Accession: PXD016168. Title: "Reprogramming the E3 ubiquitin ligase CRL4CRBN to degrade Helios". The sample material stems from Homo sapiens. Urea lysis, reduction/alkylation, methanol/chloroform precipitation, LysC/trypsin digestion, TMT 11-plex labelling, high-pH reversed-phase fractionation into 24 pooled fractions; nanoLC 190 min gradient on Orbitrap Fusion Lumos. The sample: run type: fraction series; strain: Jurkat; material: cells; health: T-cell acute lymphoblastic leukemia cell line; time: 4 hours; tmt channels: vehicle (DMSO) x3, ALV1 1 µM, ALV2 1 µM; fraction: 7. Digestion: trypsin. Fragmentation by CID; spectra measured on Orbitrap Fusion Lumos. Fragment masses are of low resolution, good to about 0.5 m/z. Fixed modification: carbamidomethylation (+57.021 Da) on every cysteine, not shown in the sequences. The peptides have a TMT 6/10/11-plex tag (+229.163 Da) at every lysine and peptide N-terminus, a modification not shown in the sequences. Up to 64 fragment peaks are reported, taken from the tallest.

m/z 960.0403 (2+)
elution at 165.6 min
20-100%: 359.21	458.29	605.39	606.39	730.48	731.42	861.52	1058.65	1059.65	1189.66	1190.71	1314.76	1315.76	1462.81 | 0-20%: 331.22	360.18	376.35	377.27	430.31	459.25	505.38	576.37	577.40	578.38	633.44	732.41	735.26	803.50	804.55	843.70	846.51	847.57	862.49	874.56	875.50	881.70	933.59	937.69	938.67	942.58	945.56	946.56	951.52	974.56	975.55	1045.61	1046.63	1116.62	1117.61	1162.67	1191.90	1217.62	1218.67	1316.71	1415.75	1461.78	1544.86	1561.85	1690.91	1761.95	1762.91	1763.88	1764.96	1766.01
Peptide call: EVFPTAALMPGAEK
Match confidence: 0.99
Modified residues: only the fixed ones
Error: +1.1 ppm
Bonds covered: 13 of 13
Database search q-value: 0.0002
Source protein: Pseudouridine-5'-phosphatase (PUDP, Q08623)
Location: 84-97
Species: Homo sapiens
Observed mass: 1918.066 Da
Order not shown by the fragments: none
Peak labels: 376.35 -> y(1), 505.38 -> y(2), 576.37 -> y(3), 633.44 -> y(4), 730.48 -> y(5), 861.52 -> y(6), 974.56 -> y(7), 1045.61 -> y(8), 1116.62 -> y(9), 1217.62 -> y(10), 1314.76 -> y(11), 1461.78 -> y(12), 359.21 -> b(1), 458.29 -> b(2), 605.39 -> b(3), 803.50 -> b(5), 874.56 -> b(6), 945.56 -> b(7), 1058.65 -> b(8), 1189.66 -> b(9), 331.22 -> a(1), 430.31 -> a(2), 577.40 -> a(3), 846.51 -> a(6), 1315.76 -> a(11), 360.18 -> b(1) 13C, 377.27 -> y(1) 13C, 459.25 -> b(2) 13C, 606.39 -> b(3) 13C, 731.42 -> y(5) 13C